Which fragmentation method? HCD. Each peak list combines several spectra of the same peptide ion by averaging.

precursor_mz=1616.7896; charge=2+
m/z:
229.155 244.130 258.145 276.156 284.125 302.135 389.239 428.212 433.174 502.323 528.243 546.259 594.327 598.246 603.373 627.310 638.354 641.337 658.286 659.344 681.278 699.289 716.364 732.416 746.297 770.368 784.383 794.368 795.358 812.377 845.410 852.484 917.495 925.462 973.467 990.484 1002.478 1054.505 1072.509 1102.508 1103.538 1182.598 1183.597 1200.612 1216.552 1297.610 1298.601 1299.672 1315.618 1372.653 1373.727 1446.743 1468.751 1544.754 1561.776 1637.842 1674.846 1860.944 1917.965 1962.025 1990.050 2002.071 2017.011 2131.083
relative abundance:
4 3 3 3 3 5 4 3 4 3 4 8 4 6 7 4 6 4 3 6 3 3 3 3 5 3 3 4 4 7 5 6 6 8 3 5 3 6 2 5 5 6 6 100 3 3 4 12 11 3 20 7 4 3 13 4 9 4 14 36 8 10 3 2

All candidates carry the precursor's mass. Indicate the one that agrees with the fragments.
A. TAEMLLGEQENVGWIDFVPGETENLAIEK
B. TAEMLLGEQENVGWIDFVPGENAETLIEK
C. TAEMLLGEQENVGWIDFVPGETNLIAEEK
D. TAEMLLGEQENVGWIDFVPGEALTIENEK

Candidate B, TAEMLLGEQENVGWIDFVPGENAETLIEK.

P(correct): 99%
Annotated peaks: 276.156 (y2), 389.239 (y3), 502.323 (y4), 603.373 (y5), 732.416 (y6), 917.495 (y8), 1200.612 (y11), 1299.672 (y12), 1446.743 (y13), 1561.776 (y14), 1674.846 (y15), 1860.944 (y16), 1917.965 (y17), 2017.011 (y18), 2131.083 (y19), 302.135 (b3), 433.174 (b4), 546.259 (b5), 659.344 (b6), 716.364 (b7), 845.410 (b8), 973.467 (b9), 1102.508 (b10), 1216.552 (b11), 1315.618 (b12), 1372.653 (b13), 258.145 (y2-H2O), 1182.598 (y11-H2O), 1183.597 (y11-NH3), 1544.754 (y14-NH3), 284.125 (b3-H2O), 528.243 (b5-H2O), 641.337 (b6-H2O), 1297.610 (b12-H2O), 1298.601 (b12-NH3), 428.212 (internal-LGEQ), 598.246 (internal-PGENAE)